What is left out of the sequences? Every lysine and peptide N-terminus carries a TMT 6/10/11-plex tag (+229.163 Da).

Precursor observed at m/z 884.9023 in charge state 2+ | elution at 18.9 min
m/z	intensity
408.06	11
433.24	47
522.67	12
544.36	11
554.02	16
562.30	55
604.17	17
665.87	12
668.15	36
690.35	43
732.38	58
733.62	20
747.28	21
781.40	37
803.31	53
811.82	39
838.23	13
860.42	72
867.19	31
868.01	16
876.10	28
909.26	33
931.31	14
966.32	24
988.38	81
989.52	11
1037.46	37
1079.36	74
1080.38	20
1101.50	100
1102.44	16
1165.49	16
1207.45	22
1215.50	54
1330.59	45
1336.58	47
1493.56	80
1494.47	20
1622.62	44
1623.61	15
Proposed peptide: DQMQQQLNDYEQ
How sure: confident
Runners-up: none in contention
Chemical formula: C70[13C]4H114N19[15N]O28S
Error: -2.0 ppm
Bonds covered: 9 of 11
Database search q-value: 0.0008
From protein: Lamin-B1 (LMNB1, P20700)
Location: 351-362
Termini: one end was not made by the enzyme
Order not shown by the fragments: D1-M3
Marked peaks:
b7: 1101.50
b6: 988.38
b10: 1493.56
b5: 860.42
b4: 732.38
b8: 1215.50
b9: 1330.59
b11: 1622.62
y8: 1037.46
y6: 781.40
y5: 668.15
y7: 909.26
prec-H2O++: 876.10
b10 13C: 1494.47
b3: 604.17
y9: 1165.49
y4: 554.02
b7 13C: 1102.44
b11 13C: 1623.61
b6 13C: 989.52

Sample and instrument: Sample species: Homo sapiens. Experimental condition: material: nuclear lysate; extract: streptavidin enrichment of biotin-tagged chromatin proteins. Protease for the digest: trypsin. Note that the data were acquired on LTQ Orbitrap with CID fragmentation. The fragment scans are low resolution (about ±0.5 m/z).